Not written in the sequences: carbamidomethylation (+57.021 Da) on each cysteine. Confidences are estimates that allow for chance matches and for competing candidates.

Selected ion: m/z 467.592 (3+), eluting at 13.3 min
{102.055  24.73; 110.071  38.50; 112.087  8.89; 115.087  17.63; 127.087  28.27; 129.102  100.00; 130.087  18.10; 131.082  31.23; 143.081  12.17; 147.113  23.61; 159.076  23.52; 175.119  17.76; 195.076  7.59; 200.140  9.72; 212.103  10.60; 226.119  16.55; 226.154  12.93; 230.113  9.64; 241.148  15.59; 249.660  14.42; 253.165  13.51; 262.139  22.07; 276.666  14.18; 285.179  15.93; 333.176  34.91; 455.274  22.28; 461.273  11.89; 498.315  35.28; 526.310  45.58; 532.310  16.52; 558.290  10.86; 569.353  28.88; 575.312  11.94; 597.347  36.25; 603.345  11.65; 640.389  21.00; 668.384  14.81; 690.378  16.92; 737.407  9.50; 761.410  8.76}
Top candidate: unknown

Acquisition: The enzyme used for digestion was trypsin. The data were collected using HCD fragmentation.